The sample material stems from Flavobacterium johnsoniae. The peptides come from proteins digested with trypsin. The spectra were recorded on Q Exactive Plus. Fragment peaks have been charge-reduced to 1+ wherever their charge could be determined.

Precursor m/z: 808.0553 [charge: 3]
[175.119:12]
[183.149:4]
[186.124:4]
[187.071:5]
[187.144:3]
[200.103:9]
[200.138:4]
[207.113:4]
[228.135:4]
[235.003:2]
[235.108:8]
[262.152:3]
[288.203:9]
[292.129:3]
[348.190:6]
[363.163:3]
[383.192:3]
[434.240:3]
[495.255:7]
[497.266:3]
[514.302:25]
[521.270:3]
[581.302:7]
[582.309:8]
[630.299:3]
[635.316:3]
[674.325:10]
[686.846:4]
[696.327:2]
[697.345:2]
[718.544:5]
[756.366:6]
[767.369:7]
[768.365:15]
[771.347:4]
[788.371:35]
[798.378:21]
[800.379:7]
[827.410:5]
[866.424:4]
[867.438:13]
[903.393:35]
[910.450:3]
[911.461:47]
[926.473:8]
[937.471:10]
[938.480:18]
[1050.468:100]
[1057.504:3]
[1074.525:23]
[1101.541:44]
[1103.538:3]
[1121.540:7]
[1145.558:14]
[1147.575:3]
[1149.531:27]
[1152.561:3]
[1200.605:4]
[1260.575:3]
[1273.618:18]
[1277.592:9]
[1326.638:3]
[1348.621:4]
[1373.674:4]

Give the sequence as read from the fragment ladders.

The precursor's neutral mass is 2421.144 Da, given m/z 808.0553 and charge 3+.

Reading from the C-terminal end, the y series starts at water plus a proton (19.018):
y1 175.119: +156.101 = R
y2 288.203: +113.084 = L/I
y4 514.302: +226.099 = a mass that would fit E + P
y5 674.325: +160.023 = C(+57.02)
y6 788.371: +114.046 = N
y7 903.393: +115.022 = D
y8 1050.468: +147.075 = F
y9 1149.531: +99.063 = V
y10 1277.592: +128.061 = Q
y11 1348.621: +71.029 = A
Final y -> MH+: 1073.53 = unidentified residues

b ladder, starting at 1.007 for a proton, read from the N-terminus:
b 434.240: +433.233 = unidentified residues
b 521.270: +87.030 = S
b 635.316: +114.046 = N
b 798.378: +163.062 = Y
b 911.461: +113.083 = L/I
b 1074.525: +163.064 = Y
b 1145.558: +71.033 = A
b 1273.618: +128.060 = Q

Sequence with mass gaps: [433.233 Da]SNYLYAQVFDNC[Carbamidomethyl][226.099 Da]LR. L = Leu or Ile.

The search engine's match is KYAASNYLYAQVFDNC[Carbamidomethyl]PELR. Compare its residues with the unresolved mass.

Gap 433.233 -> KYAA (433.233)
Gap 226.099 -> PE (226.095)
Calculated mass 2421.142 Da; observed 2421.144 Da.

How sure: 0.99
Peak annotations:
- y1 +R, 175.119
- y2 +L, 288.203
- y4 +PE, 514.302
- y5 +C[Carbamidomethyl], 674.325
- y6 +N, 788.371
- y7 +D, 903.393
- y8 +F, 1050.468
- y9 +V, 1149.531
- y10 +Q, 1277.592
- y11 +A, 1348.621
- b4, 434.240
- b5 +S, 521.270
- b6 +N, 635.316
- b7 +Y, 798.378
- b8 +L, 911.461
- b9 +Y, 1074.525
- b10 +A, 1145.558
- b11 +Q, 1273.618
- b12++ +V, 686.846
- y4-NH3, 497.266
- y6-NH3, 771.347
- y10-NH3, 1260.575
- y10-H2O++, 630.299
- b9-NH3, 1057.504
- internal AQ, 200.103
- internal QV-CO, 200.138
- internal YA-CO, 207.113
- internal QV, 228.135
- internal YA, 235.108
- internal LYA, 348.190